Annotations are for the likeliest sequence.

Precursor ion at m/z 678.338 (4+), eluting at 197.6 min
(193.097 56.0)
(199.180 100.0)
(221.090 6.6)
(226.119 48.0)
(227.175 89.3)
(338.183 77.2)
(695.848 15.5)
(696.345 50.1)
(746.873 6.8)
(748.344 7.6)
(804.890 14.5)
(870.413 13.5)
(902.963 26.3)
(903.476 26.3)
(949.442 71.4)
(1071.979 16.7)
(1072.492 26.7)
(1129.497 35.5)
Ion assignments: 338.18 y2 +YR | 748.34 y11^2 | 804.89 y12^2 +I | 870.41 y13^2 +M | 949.44 y15^2 +GT | 1071.98 y18^2 +GGM | 1129.50 y19^2 +D | 227.18 b2 +IL | 199.18 a2
Proposed sequence: ILILDGGMGTMIQSYRLEEHDYR [fairly high, 90%]
Calculated monoisotopic mass: 2709.3255 Da; Matched intensity: 62%; Bond coverage: 8 of 22; Order not fixed by the main ion series: G6-M8, G9-T10, Q13-D21, Y22-R23

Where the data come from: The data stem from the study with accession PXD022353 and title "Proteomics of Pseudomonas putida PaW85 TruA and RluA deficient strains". The sample originates from Pseudomonas putida KT2440. Sample conditions: strain: PaW85 (KT2440 isogenic); material: whole cells; genotype: wild type; medium: M9 glucose + casamino acids; time: mid-log phase. The proteins had been digested by trypsin. Acquired on LTQ Orbitrap XL.